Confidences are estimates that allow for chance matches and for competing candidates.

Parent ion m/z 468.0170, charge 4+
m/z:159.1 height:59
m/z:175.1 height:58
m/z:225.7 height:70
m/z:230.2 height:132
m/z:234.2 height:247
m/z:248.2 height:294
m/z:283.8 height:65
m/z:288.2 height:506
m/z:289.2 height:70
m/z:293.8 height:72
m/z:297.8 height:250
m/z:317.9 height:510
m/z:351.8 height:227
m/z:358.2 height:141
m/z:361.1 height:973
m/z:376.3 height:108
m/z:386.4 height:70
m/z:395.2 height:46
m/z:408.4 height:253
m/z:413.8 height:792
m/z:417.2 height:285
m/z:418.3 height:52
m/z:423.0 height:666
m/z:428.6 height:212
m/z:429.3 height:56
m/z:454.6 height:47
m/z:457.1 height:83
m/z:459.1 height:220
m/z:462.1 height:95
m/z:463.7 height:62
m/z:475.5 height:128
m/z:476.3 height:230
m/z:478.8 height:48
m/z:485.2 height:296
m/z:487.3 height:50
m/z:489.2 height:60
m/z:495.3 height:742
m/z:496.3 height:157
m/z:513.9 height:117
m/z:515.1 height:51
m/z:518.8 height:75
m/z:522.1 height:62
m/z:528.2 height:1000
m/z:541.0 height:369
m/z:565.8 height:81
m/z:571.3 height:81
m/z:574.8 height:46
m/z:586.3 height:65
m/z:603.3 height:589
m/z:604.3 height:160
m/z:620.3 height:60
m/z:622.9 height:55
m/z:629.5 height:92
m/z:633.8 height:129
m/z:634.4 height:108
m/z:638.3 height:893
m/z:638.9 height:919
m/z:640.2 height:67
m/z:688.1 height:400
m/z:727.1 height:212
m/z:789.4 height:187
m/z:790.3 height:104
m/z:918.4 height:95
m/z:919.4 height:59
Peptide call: [+229.1629]-QHVK[+229.1629]EWWELR [99%]
Modified residues: a TMT 6/10/11-plex tag on the N-terminus and a TMT 6/10/11-plex tag on K4; Elemental formula: C82[13C]8H135N21[15N]2O20; Intensity explained: 63%; Source protein: Sulfotransferase 1A1 (Sult1a1, P17988); Taxon: Rattus norvegicus; Measured neutral mass: 1868.039 Da; Termini: one end was not made by the enzyme; Stretches of unproven order: none
Interpreted peaks: 159.1 is Imm-W | 175.1 is y1 | 248.2 is b2²⁺ | 288.2 is y2 | 297.8 is b3²⁺ | 358.2 is b1 | 361.1 is b5³⁺ | 395.2 is y5²⁺ | 417.2 is y3 | 418.3 is y3+i | 423.0 is b6³⁺ | 476.3 is b4²⁺ | 485.2 is b7³⁺ | 495.3 is b2 | 496.3 is b2+i | 528.2 is b8³⁺ | 541.0 is b5²⁺ | 565.8 is b9³⁺ | 586.3 is y4-NH3 | 603.3 is y4 | 604.3 is y4+i | 629.5 is y7-H2O²⁺ | 633.8 is b6²⁺ | 638.3 is y7²⁺ | 688.1 is y8²⁺ | 727.1 is b7²⁺ | 789.4 is y5 | 790.3 is y5+i | 918.4 is y6 | 919.4 is y6+i

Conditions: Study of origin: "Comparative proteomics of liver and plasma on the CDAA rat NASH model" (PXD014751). Sample origin: Rattus norvegicus. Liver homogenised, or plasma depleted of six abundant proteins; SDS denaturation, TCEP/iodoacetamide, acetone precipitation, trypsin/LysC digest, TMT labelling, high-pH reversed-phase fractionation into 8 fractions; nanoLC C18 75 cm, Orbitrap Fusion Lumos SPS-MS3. The sample: strain: Han Wistar (RjHan:WI); time: 12 weeks on diet; diet: CDAA and CSAA animals mixed in one TMT plex. Cleaved with trypsin. Spectra were acquired by CID fragmentation; the instrument was Orbitrap Fusion Lumos. Fragment m/z values are accurate only to about 0.5.